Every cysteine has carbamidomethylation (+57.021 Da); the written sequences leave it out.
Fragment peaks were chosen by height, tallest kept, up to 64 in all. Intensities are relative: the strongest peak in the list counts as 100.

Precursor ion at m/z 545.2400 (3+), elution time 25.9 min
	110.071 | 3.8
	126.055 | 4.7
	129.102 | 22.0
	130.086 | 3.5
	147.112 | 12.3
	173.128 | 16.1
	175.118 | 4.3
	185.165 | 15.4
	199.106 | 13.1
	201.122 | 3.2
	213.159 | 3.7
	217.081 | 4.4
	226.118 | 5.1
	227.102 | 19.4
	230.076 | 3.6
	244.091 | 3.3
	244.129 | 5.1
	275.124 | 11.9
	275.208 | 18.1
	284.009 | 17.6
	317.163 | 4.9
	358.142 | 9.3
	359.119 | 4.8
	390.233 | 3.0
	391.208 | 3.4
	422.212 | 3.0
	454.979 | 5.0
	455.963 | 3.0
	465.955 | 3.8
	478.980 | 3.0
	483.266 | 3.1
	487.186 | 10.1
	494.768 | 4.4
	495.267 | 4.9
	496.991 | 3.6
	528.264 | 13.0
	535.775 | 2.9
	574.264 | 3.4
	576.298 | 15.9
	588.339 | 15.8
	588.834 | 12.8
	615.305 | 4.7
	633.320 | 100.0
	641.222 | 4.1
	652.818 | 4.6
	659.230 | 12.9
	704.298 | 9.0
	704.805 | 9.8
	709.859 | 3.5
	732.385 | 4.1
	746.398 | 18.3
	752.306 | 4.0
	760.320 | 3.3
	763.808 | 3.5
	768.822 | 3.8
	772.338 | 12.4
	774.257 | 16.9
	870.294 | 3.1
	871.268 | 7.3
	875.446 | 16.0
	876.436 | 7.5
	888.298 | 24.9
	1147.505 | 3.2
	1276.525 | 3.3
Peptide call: PEMEGDDNLGGEDKK
Probability correct: 0.99
Modifications: none
Chemical formula: C65H104N18O29S
Monoisotopic mass: 1632.6937 Da
Matched intensity: 62%
Protein's organism: Homo sapiens
Observed mass: 1632.698 Da
Stretches of unproven order: G5-D6, G11-E12
Fragment annotation: {"147.112": "y1", "275.208": "y2", "390.233": "y3", "576.298": "y5", "633.320": "y6", "317.163": "y6^2+", "746.398": "y7", "1147.505": "y11", "574.264": "y11^2+", "704.298": "y13^2+", "768.822": "y14^2+", "227.102": "b2", "358.142": "b3", "487.186": "b4", "659.230": "b6", "774.257": "b7", "888.298": "b8", "129.102": "y1-H2O", "130.086": "y1-NH3", "615.305": "y6-H2O", "422.212": "y8-NH3^2+", "760.320": "y14-NH3^2+", "641.222": "b6-H2O", "870.294": "b8-H2O", "871.268": "b8-NH3", "199.106": "a2", "230.076": "internal DN", "244.091": "internal GGE", "244.129": "internal DK", "359.119": "internal GGED", "704.805": "y13^2+ M+1"}

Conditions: organism=Homo sapiens. Ion dissociation was performed by HCD.